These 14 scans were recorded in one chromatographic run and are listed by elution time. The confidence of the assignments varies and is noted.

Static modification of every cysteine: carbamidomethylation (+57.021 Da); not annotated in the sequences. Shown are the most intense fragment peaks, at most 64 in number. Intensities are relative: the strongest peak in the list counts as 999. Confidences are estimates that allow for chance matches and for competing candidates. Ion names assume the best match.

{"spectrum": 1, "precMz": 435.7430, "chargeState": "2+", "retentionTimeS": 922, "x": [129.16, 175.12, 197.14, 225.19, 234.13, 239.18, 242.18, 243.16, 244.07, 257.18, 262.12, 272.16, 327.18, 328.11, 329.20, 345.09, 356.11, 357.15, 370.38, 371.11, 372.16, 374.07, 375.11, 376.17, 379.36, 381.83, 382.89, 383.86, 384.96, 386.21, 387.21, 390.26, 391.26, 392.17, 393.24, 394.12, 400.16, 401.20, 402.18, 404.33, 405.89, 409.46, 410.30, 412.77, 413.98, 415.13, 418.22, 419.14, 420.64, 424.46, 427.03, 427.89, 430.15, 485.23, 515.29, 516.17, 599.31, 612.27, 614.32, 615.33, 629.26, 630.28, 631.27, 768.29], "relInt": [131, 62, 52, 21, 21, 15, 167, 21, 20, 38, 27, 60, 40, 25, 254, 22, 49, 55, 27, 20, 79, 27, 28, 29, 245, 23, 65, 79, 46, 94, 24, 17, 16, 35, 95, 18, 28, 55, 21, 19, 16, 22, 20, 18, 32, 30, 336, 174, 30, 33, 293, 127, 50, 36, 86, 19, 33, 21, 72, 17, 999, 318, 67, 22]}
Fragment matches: y1 = 175.12 | y2 = 272.16 | y3 = 386.21 | y4 = 515.29 | y5 = 629.26 | y6++ = 379.36 | b2 = 242.18 | b4 = 485.23 | b5 = 599.31 | y5-NH3 = 612.27 | b2-NH3 = 225.19 | precursor-H2O++ = 427.03 | y3 isotope = 387.21 | y4 isotope = 516.17 | y5 isotope = 630.28
Putative IDs:
1) LKNENPR (firm, 99%)
Molecular formula: C36H63N13O12
Species: Escherichia coli

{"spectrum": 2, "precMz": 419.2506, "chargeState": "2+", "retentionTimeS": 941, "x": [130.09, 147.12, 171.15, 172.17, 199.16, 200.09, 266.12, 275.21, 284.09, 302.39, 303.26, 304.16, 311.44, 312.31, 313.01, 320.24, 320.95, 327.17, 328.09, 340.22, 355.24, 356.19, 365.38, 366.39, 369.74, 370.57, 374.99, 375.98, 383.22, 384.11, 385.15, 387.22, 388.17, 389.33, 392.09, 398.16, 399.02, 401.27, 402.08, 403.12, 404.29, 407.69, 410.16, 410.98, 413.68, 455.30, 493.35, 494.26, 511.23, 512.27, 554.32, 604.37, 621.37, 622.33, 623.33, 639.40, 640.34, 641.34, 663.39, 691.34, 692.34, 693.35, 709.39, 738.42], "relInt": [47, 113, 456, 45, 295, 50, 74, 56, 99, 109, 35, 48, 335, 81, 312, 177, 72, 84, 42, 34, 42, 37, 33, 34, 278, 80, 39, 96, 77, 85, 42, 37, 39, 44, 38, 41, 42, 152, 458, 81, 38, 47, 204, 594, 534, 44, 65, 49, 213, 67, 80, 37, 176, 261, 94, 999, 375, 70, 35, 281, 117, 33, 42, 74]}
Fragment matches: y1 = 147.12 | y2 = 284.09 | y3 = 383.22 | y4 = 511.23 | y5 = 639.40 | y5++ = 320.24 | y6 = 738.42 | y6++ = 369.74 | b2 = 199.16 | b3 = 327.17 | b4 = 455.30 | b5 = 554.32 | b6 = 691.34 | y1-NH3 = 130.09 | y2-H2O = 266.12 | y5-H2O = 621.37 | y5-NH3 = 622.33 | a2 = 171.15 | a6 = 663.39 | precursor-H2O++ = 410.16 | y4 isotope = 512.27 | y5-NH3 isotope = 623.33 | y5 isotope = 640.34 | b6 isotope = 692.34
Putative IDs:
1) VVQQVHK (firm, 99%)
Molecular formula: C37H64N12O10
Species: Escherichia coli

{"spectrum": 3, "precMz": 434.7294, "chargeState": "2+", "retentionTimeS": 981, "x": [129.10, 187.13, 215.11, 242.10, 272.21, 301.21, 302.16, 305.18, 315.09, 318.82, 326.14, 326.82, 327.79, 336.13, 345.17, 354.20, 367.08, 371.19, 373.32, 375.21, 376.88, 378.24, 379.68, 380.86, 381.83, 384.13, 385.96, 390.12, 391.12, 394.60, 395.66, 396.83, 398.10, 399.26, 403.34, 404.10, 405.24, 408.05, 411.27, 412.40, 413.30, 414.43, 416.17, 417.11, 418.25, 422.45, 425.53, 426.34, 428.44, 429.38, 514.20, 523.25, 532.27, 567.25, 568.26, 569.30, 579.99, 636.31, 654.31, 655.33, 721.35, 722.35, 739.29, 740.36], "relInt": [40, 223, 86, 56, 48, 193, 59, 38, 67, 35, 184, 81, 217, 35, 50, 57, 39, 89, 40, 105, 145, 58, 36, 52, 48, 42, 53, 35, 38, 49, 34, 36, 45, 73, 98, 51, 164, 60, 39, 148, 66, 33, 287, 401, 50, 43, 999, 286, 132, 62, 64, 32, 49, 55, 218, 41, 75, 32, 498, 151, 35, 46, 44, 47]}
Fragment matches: y3 = 301.21 | y5 = 567.25 | y6 = 654.31 | y6++ = 327.79 | b2 = 215.11 | b5 = 568.26 | b7 = 722.35 | y1-H2O = 129.10 | y6-H2O = 636.31 | y7-H2O++ = 375.21 | a2 or y2-NH3 = 187.13 | precursor-H2O++ = 425.53 | b5 isotope = 569.30 | y6 isotope = 655.33
Putative IDs:
1) TLSHEPGK (firm, 98%)
Molecular formula: C37H61N11O13
Species: Escherichia coli

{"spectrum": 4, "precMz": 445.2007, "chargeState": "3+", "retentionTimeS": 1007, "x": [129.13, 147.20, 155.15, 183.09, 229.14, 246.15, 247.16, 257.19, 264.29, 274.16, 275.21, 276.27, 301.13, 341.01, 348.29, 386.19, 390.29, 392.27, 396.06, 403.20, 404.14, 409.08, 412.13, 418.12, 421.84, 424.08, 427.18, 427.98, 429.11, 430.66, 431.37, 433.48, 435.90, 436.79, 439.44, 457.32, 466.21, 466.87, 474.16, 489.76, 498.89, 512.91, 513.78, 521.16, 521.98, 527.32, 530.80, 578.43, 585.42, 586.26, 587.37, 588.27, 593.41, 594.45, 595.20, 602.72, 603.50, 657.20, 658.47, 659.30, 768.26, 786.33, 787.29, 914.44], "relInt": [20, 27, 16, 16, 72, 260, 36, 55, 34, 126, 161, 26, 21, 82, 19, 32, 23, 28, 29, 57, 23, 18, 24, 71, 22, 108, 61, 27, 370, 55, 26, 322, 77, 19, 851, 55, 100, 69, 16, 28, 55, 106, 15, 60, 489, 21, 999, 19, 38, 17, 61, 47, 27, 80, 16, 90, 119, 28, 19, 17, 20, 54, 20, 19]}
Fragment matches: y1 = 147.20 | y2 = 275.21 | y3 = 390.29 | y4 = 527.32 | y7++ = 430.66 | y8++ = 466.21 | y9++ = 530.80 | y10++ = 587.37 | b2 = 274.16 | b3 = 403.20 | b10++ = 594.45 | a2 = 246.15 | precursor-H2O+++ = 439.44
Putative IDs:
1) CLEAAM[+15.9949]DHDKK (firm, 99%)
Molecular formula: C53H88N16O20S2
Species: Escherichia coli

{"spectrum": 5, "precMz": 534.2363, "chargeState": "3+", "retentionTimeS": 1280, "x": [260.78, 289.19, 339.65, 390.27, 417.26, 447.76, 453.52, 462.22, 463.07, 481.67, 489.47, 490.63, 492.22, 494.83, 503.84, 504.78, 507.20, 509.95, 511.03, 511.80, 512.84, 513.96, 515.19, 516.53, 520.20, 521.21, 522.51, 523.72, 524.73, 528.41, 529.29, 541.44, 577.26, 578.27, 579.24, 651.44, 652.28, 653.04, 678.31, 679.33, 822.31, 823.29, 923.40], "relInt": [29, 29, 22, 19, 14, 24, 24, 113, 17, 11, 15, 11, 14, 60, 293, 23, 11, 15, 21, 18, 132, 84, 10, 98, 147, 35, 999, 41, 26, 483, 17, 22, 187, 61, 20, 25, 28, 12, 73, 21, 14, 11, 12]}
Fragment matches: y4 = 520.20 | y4++ = 260.78 | y5 = 577.26 | y5++ = 289.19 | y6 = 678.31 | y6++ = 339.65 | y8++ = 447.76 | b9++ = 462.22 | b10++ = 512.84 | b11++ = 541.44 | b10-H2O++ = 503.84 | precursor-H2O+++ = 528.41 | y4 isotope = 521.21 | y5 isotope = 578.27 | y6 isotope = 679.33
Putative IDs:
1) M[+15.9949]TSVGSQDTTGPM[+15.9949]TR (firm, 99%)
Molecular formula: C61H105N19O27S2
Species: Escherichia coli

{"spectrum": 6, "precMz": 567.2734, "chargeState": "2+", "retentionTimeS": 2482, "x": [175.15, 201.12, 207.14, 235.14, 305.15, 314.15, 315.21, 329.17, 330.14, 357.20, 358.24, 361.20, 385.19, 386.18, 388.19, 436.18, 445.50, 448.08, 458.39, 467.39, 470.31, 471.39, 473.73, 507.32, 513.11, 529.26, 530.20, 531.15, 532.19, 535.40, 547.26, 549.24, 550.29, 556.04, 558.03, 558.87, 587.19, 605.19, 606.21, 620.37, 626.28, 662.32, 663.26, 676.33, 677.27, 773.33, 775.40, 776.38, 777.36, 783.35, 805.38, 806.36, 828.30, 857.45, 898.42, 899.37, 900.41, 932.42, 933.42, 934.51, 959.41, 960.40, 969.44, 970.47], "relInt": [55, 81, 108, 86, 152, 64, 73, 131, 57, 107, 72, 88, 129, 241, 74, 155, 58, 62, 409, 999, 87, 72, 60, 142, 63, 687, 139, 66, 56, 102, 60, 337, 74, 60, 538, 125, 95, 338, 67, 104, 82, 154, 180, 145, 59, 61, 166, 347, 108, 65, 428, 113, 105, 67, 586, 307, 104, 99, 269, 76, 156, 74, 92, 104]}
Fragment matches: y1 = 175.15 | y2 = 361.20 | y4 = 529.26 | y5 = 676.33 | y6 = 805.38 | y7 = 933.42 | y7++ = 467.39 | b2 = 201.12 | b3 = 329.17 | b5 = 605.19 | b7 = 773.33 | b8 = 959.41 | b5-H2O = 587.19 | y7-H2O++ or b4 = 458.39 | precursor-H2O++ = 558.03 | y4 isotope = 530.20 | b5 isotope = 606.21 | y5 isotope = 677.27 | y6 isotope = 806.36 | y7 isotope = 934.51 | b8 isotope = 960.40
Putative IDs:
1) SLQEM[+15.9949]PAWR (firm, 99%)
Molecular formula: C49H76N14O15S
Species: Escherichia coli

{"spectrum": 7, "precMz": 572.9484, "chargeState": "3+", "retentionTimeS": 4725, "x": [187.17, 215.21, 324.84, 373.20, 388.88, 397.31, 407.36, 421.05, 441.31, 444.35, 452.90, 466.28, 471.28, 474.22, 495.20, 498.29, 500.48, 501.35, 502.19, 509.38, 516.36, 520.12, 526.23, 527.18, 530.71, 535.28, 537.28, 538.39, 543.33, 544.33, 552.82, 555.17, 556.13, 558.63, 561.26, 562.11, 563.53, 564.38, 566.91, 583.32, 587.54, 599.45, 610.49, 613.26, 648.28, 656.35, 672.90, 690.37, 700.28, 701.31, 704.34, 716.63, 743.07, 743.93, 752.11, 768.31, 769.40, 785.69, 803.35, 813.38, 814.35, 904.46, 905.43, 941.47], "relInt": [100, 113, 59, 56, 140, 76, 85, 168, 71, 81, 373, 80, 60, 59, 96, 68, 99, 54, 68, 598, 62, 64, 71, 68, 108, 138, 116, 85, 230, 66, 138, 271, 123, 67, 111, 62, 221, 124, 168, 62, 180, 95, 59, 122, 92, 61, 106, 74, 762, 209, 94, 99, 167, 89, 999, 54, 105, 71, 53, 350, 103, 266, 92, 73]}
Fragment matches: y4 = 498.29 | y5 = 613.26 | y6 = 700.28 | y7 = 813.38 | y7++ = 407.36 | y8 = 941.47 | y8++ = 471.28 | y9++ = 535.28 | y10++ = 599.45 | y11++ = 672.90 | y12++ = 716.63 | y13++ = 752.11 | b2 = 215.21 | b4 = 373.20 | b6 = 648.28 | b7++ = 388.88 | b8 = 904.46 | b8++ = 452.90 | b9++ = 509.38 | b10++ = 552.82 | b11++ = 610.49 | b13++ = 704.34 | y9-H2O++ = 526.23 | b5-H2O = 502.19 | b9-H2O++ = 500.48 | a2 = 187.17 | precursor-H2O+++ = 566.91 | y6 isotope = 701.31 | y7 isotope = 814.35 | b8 isotope = 905.43
Putative IDs:
1) TIASFQQQLSDMGYK (firm, 99%)
Molecular formula: C75H117N19O25S
Species: Escherichia coli

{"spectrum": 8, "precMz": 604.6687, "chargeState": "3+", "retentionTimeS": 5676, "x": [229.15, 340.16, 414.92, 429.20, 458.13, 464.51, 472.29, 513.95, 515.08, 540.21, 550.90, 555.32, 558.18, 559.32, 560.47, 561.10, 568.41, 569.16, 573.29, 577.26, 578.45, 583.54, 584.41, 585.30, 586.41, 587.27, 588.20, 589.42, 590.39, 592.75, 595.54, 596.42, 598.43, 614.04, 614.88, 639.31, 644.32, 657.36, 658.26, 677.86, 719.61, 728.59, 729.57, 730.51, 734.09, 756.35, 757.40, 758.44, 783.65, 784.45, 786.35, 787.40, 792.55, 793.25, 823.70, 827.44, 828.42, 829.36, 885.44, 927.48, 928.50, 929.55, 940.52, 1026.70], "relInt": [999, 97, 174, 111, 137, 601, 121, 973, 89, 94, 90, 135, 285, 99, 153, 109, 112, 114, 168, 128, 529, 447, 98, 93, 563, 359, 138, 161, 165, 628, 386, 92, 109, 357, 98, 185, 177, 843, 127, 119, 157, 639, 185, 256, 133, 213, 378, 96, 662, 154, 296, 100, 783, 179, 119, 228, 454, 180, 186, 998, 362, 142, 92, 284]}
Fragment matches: y2 = 229.15 | y4 = 458.13 | y5 = 586.41 | y6 = 657.36 | y7 = 786.35 | y8 = 885.44 | b5 = 573.29 | b6 = 644.32 | b7 = 757.40 | b8 = 828.42 | b8++ = 414.92 | b9 = 927.48 | b9++ = 464.51 | b10 = 1026.70 | b10++ = 513.95 | b11++ = 578.45 | b12++ = 614.04 | b13++ = 677.86 | b14++ = 728.59 | b15++ = 792.55 | y3-NH3 = 340.16 | y6-H2O = 639.31 | b5-H2O = 555.32 | b15-H2O++ = 783.65 | y6 isotope = 658.26 | b7 isotope = 758.44 | y7 isotope = 787.40 | b8 isotope = 829.36 | b9 isotope = 928.50
Putative IDs:
1) IVNM[+15.9949]VALAVVEAQTQPL (firm, 99%)
Molecular formula: C80H138N20O25S
Species: Escherichia coli

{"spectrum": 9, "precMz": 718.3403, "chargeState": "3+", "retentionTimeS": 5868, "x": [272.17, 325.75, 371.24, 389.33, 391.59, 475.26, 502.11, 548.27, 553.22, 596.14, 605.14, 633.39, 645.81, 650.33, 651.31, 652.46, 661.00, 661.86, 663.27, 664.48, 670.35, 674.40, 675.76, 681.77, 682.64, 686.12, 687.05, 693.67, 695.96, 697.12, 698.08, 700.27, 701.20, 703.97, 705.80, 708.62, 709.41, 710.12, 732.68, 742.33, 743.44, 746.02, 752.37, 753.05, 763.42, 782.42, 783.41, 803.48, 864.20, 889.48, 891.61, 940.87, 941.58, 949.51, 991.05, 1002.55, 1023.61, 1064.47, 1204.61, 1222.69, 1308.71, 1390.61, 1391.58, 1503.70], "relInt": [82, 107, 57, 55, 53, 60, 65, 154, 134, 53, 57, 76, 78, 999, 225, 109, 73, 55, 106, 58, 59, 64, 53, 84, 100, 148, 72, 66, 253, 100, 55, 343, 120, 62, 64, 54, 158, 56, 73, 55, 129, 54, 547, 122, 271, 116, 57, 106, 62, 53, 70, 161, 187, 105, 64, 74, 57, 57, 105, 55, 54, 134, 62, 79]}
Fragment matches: y4 = 553.22 | y5 = 650.33 | y5++ = 325.75 | y6 = 763.42 | y7 = 949.51 | y7++ = 475.26 | y8 = 1064.47 | y12++ = 746.02 | y13++ = 803.48 | y15++ = 941.58 | y16++ = 991.05 | b3 = 272.17 | b5 = 548.27 | b6 = 663.27 | b8 = 889.48 | b9 = 1002.55 | b11 = 1204.61 | b12 = 1390.61 | b12++ = 695.96 | b13 = 1503.70 | b13++ = 752.37 | b7-H2O = 742.33 | b13-H2O++ = 743.44 | y5 isotope = 651.31 | b12 isotope = 1391.58
Putative IDs:
1) ATVFEDPELSDWLPYQDK (firm, 99%)
Molecular formula: C99H141N21O33
Species: Escherichia coli

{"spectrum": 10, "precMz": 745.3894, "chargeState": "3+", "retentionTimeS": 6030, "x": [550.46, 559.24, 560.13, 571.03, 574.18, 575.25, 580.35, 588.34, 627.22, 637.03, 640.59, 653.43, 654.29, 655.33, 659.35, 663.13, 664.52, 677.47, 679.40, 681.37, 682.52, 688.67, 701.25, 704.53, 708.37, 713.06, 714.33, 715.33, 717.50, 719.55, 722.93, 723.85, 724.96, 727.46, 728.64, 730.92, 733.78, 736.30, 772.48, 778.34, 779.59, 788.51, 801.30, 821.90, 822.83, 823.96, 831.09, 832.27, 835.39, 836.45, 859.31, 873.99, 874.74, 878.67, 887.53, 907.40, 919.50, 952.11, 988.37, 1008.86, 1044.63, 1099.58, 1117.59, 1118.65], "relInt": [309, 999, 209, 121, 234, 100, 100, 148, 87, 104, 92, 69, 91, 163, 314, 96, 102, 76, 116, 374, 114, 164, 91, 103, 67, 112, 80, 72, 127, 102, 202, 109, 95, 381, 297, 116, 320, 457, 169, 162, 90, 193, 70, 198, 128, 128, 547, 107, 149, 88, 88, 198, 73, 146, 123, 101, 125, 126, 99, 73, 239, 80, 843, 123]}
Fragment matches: y5 = 588.34 | y6 = 659.35 | y7 = 772.48 | y8 = 919.50 | y10 = 1117.59 | y12++ = 664.52 | y15++ = 831.09 | y16++ = 887.53 | b7 = 778.34 | b8 = 907.40 | b14++ = 788.51 | b19++ = 1044.63 | b10-H2O++ or y10-H2O++ = 550.46 | b10++ or y10++ = 559.24 | y10 isotope = 1118.65
Putative IDs:
1) ANQFLGM[+15.9949]EPLPTFIANDVIK (good, 90%)
Molecular formula: C102H160N24O30S
Species: Escherichia coli

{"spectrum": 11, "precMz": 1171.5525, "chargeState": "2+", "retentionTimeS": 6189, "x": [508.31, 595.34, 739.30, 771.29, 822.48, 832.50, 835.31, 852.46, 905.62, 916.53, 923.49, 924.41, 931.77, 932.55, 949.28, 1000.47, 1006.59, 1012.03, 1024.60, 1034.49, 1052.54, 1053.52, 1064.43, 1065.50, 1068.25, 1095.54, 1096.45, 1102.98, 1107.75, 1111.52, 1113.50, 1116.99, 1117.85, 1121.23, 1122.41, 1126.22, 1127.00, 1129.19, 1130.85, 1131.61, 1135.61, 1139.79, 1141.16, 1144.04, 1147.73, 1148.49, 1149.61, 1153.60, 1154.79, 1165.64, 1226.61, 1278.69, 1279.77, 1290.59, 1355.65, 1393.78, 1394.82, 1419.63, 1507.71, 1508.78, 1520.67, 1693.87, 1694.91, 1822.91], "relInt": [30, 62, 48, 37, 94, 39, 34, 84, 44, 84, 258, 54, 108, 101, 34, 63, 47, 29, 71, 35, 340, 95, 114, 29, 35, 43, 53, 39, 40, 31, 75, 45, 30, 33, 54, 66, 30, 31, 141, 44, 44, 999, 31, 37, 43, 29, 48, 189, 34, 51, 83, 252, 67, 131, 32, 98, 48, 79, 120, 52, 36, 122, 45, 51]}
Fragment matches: y4 = 508.31 | y5 = 595.34 | y7 = 822.48 | y8 = 923.49 | y9 = 1052.54 | y10 = 1165.64 | y11 = 1278.69 | y12 = 1393.78 | y13 = 1507.71 | y14 = 1693.87 | y15 = 1822.91 | b6 = 835.31 | b7 = 949.28 | b8 = 1064.43 | b10 = 1290.59 | b11 = 1419.63 | b12 = 1520.67 | y10-H2O = 1147.73 | y8 isotope = 924.41 | y9 isotope = 1053.52 | b8 isotope = 1065.50 | y11 isotope = 1279.77 | y12 isotope = 1394.82 | y13 isotope = 1508.78 | y14 isotope = 1694.91
Putative IDs:
1) M[+15.9949]KDEEWNDIIETNLSSVFR (firm, 99%)
Molecular formula: C101H156N26O36S
Species: Escherichia coli

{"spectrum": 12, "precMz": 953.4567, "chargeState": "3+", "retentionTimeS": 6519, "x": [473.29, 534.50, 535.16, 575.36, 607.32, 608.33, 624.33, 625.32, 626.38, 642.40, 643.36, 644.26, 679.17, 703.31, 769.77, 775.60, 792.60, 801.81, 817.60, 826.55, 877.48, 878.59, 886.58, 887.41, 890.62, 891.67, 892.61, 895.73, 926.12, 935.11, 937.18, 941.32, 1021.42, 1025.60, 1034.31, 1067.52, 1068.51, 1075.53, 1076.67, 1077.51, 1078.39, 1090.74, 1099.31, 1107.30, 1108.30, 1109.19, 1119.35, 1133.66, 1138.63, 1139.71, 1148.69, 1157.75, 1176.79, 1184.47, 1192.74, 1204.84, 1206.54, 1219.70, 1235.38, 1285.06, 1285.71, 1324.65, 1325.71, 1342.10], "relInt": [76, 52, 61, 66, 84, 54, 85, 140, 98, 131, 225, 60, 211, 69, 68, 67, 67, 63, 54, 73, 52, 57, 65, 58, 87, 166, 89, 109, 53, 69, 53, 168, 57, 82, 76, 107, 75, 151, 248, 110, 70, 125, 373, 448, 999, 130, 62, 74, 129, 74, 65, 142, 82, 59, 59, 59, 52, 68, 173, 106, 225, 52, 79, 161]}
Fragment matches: y6 = 679.17 | y23++ = 1235.38 | b10 = 1219.70 | b20++ = 1090.74 | b22++ = 1176.79 | b24++ = 1285.71
Putative IDs:
1) YILPDYVEILDGGTAGM[+15.9949]ELLGDM[+15.9949]ANR (tentative, 60%)

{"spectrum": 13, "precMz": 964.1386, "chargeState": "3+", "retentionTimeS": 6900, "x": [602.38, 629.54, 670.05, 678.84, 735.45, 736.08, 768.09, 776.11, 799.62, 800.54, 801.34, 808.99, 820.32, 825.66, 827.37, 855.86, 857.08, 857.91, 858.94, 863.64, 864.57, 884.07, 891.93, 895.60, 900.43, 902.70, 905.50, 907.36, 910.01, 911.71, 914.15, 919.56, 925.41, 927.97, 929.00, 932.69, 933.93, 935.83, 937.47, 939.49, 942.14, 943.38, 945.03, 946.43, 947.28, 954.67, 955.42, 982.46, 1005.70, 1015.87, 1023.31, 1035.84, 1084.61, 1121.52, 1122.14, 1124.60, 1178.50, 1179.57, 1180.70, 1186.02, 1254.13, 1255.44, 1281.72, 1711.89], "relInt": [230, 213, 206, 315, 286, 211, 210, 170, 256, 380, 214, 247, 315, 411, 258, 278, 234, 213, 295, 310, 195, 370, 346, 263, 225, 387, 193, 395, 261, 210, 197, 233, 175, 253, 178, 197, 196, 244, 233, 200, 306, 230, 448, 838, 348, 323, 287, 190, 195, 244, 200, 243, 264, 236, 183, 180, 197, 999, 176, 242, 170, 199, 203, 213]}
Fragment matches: y10 = 1179.57 | y13++ = 768.09 | b10 = 900.43 | b13++ = 629.54 | b14++ = 678.84 | b15++ = 735.45 | b17 = 1711.89 | b22++ = 1121.52 | b23++ = 1178.50 | b14-H2O++ = 670.05 | y10 isotope = 1180.70
Putative IDs:
1) ANAGGGVEDEDIEVLELPFSQALEM[+15.9949]IK (tentative, 60%)

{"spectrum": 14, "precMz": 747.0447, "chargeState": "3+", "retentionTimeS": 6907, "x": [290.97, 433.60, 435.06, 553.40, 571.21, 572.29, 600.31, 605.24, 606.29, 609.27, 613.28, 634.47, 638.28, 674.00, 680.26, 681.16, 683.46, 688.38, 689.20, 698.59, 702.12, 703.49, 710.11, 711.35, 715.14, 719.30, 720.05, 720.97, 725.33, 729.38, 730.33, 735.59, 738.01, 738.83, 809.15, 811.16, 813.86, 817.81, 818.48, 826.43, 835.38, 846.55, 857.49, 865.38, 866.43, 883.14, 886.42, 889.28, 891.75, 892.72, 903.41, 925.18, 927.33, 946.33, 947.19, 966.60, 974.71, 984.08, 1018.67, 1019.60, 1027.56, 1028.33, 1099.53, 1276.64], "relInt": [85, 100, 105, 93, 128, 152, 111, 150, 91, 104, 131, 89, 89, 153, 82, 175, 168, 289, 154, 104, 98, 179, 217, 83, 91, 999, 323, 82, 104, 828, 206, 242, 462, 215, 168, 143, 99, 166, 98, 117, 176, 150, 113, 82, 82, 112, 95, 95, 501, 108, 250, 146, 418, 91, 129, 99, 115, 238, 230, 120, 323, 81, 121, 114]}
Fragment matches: y3 = 290.97 | y5 = 435.06 | y7 = 605.24 | y9 = 865.38 | y12++ = 613.28 | y16++ = 835.38 | y17++ = 891.75 | y18++ = 927.33 | b6 = 571.21 | b9 = 886.42 | b12++ = 638.28 | b15++ = 817.81 | b16++ = 846.55
Putative IDs:
1) DASLAIEEGEIFVIM[+15.9949]GLSGSGK (good, 90%)
Molecular formula: C97H159N23O35S
Species: Escherichia coli

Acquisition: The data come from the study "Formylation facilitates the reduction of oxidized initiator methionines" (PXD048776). The origin of the sample is Escherichia coli. The study asks how formylation or acetylation of initiator methionines affects their oxidation and their enzymatic reduction by methionine sulfoxide reductases. These two runs appear to be in vitro assays of a formylated MobB N-terminal substrate reduced by MsrA or by MsrB. Sample details: method: C18 nanoLC, Orbitrap Fusion Lumos, positive mode, DDA CID. Cleavage enzyme: trypsin. How were the ions fragmented? By CID. MS2 resolution: low (0.5 m/z tolerance).